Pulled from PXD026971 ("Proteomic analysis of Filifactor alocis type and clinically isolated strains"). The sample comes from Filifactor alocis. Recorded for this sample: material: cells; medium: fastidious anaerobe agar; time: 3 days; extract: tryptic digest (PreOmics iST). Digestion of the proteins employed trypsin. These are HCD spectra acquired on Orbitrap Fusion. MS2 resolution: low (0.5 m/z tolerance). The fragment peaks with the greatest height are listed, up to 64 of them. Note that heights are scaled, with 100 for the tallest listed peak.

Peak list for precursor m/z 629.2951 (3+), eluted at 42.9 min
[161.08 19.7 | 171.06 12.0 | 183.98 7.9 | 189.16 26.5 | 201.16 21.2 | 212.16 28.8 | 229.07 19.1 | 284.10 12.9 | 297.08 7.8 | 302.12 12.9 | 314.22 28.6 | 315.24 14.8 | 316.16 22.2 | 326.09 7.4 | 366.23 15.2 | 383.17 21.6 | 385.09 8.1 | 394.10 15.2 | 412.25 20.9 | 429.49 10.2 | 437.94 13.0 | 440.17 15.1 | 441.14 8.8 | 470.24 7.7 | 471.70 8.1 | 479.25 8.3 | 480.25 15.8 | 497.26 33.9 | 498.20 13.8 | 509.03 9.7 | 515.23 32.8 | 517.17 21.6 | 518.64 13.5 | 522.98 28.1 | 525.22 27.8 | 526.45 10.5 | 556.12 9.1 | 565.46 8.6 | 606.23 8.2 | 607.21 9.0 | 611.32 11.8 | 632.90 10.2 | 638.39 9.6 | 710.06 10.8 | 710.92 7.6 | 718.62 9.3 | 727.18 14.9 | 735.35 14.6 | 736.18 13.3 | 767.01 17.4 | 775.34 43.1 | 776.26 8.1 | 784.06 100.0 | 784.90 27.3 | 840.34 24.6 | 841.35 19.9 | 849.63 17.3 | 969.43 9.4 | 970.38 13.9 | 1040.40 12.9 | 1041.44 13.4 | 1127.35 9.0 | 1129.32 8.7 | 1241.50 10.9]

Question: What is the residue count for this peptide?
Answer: It contains 17 residues.

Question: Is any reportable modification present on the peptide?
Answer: No.

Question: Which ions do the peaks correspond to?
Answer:
- 284.10: y2 +HK
- 412.25: y3 +Q
- 525.22: y4 +I
- 638.39: y5 +L
- 840.34: y7 +SD
- 969.43: y8 +E
- 1040.40: y9 +A
- 1127.35: y10 +S
- 1241.50: y11 +N
- 784.06: y14++ +PNN
- 849.63: y15++ +M
- 189.16: b2 +TS
- 394.10: y3-H2O
- 171.06: b2-H2O
- 302.12: b3-H2O
- 161.08: a2
- 735.35: y13++ or y6-H2O
- 775.34: y14-NH3++ or y14-H2O++

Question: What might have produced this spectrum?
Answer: TSMPNNNSAESDLIQHK [0.99]

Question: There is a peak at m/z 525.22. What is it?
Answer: Assignment for m/z 525.22: y4, i.e. the last 4 residues (IQHK), charge 1+.

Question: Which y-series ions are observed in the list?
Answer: y2, y3, y4, y5, y7, y8, y9, y10, y11, y14 and y15.